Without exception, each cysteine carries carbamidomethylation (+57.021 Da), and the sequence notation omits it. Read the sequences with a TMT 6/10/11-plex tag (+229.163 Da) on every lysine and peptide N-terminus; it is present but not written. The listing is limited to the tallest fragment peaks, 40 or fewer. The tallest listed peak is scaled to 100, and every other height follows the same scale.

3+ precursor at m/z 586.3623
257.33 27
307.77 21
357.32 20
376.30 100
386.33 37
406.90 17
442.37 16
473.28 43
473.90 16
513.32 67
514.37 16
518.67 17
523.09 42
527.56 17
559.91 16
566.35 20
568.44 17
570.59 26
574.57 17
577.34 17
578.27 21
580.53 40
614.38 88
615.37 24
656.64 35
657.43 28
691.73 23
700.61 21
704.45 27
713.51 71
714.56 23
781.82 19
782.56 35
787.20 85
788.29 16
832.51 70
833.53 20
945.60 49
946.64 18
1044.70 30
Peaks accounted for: 376.30 y1 +K, 513.32 y2 +H, 257.33 y2^2, 614.38 y3 +T, 307.77 y3^2, 713.51 y4 +V, 357.32 y4^2, 406.90 y5^2 +V, 527.56 y7^2 +QL, 442.37 b2 +VI, 704.45 b4 +FD, 832.51 b5 +Q, 945.60 b6 +L, 473.28 b6^2, 1044.70 b7 +V, 523.09 b7^2, 691.73 b10^2 +VTH, 580.53 precursor-H2O^3, 514.37 y2 13C, 615.37 y3 13C, 714.56 y4 13C, 833.53 b5 13C, 946.64 b6 13C
Rank 1: VIFDQLVVTHK
P(correct): 99%
Mods: only the fixed ones; Chemical formula: C77[13C]8H139N17[15N]2O20; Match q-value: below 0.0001; Observed mass: 1756.065 Da; Order not fixed by the main ion series: V1-I2, F3-D4

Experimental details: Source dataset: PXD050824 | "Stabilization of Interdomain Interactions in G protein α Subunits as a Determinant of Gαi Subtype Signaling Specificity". Sample species: Homo sapiens. The digestion used trypsin. Mass spectrometer: Orbitrap Fusion. Fragmentation method: CID. Low-resolution MS/MS; allow 0.5 m/z on fragment masses.